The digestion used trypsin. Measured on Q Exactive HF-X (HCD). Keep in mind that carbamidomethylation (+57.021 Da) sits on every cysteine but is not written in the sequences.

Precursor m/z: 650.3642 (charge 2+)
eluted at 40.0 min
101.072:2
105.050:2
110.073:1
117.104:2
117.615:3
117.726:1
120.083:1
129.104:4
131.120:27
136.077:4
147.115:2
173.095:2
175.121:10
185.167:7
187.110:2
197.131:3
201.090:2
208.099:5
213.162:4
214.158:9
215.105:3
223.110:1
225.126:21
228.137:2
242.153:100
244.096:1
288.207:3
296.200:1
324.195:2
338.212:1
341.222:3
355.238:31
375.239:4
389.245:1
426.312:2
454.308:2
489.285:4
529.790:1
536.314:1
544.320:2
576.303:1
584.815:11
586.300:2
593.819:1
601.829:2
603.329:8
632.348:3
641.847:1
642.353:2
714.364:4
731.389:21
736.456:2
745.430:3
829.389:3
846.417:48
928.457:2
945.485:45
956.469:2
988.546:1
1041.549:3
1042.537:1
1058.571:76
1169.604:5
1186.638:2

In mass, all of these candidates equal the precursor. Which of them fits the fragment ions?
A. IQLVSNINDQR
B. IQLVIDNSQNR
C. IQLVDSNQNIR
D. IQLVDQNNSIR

Option D. Counting the matched b and y ions gives 10 for A, 10 for B, 12 for C and 15 for D.

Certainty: almost certain
Fragment matches: 101.072 = immonium Q | 175.121 = y1 | 185.167 = internal-LV-CO | 187.110 = internal-VD-CO | 213.162 = internal-LV | 214.158 = a2 | 215.105 = internal-VD | 225.126 = b2-NH3 | 242.153 = b2 | 244.096 = internal-DQ | 288.207 = y2 | 338.212 = b3-NH3 | 341.222 = internal-QLV | 355.238 = b3 | 375.239 = y3 | 426.312 = a4 | 454.308 = b4 | 489.285 = y4 | 529.790 = y9++ | 584.815 = y10-H2O++ | 586.300 = y5-NH3 | 593.819 = y10++ | 603.329 = y5 | 641.847 = precursor-NH3++ | 642.353 = precursor-NH3++ iso1 | 714.364 = y6-NH3 | 731.389 = y6 | 829.389 = y7-NH3 | 846.417 = y7 | 928.457 = y8-NH3 | 945.485 = y8 | 1041.549 = y9-NH3 | 1058.571 = y9 | 1169.604 = y10-NH3 | 1186.638 = y10